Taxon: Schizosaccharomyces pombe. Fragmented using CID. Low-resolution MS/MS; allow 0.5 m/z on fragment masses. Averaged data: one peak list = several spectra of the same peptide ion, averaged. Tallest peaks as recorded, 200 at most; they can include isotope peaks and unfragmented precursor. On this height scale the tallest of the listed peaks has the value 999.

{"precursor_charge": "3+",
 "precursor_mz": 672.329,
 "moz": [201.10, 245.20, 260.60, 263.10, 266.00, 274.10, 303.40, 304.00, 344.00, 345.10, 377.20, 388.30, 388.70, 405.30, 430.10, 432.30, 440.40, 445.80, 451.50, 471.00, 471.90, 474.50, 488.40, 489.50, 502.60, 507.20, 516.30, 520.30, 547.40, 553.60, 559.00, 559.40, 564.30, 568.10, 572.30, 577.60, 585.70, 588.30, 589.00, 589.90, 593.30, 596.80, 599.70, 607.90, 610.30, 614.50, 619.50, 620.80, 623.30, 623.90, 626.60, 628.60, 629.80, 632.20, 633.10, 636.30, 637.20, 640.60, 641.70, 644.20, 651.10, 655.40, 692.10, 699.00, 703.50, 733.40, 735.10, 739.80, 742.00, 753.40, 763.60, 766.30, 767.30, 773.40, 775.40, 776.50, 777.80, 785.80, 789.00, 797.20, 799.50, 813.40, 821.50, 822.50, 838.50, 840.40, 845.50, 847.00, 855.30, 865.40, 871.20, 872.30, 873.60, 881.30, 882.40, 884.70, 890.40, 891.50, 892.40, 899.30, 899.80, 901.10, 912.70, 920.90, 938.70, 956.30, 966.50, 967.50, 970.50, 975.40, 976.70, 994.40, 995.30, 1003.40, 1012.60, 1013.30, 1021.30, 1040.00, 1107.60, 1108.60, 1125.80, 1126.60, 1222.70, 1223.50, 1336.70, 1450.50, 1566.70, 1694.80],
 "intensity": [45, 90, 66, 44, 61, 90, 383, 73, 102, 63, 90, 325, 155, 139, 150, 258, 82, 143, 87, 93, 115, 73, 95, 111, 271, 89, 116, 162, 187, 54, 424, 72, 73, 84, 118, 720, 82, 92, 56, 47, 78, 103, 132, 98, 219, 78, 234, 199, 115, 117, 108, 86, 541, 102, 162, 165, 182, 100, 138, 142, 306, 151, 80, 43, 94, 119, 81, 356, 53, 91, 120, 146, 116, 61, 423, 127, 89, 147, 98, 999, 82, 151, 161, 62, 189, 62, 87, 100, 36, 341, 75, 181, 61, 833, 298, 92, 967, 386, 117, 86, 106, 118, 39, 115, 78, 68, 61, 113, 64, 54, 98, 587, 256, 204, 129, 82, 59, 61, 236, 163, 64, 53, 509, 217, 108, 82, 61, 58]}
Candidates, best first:
  EGVHDVFDIIDLDDEKR | 99%
Formula: C87H135N23O32; Calculated mass: 2013.9643 Da; Share of listed intensity explained: 42%; Cleavages seen: 13 of 16; From protein: Pre-mRNA-splicing factor brr2 (brr2, Q9UT24); Residues: 2013-2029; Taxon: Schizosaccharomyces pombe; Stretches of unproven order: G2-V3, F7-D8, L12-D13
Peak identities: y4++ 274.10 | y2 303.40 | y6++ 388.30 | y3 432.30 | y7++ 445.80 | y8++ 502.60 | b9++ 507.20 | b5-H2O 520.30 | y4 547.40 | y9++ 559.00 | y14+++ 577.60 | b11++ 620.80 | y16+++ 629.80 | b6 637.20 | b13++ 735.10 | y12++ 739.80 | y6 775.40 | y6 isotope 776.50 | y13++ 797.20 | y14++ 865.40 | y7 890.40 | y7 isotope 891.50 | b8 899.30 | b16++ 920.90 | y8 1003.40 | b9 1012.60 | b10-H2O 1107.60 | b10-H2O isotope 1108.60 | b15-H2O 1694.80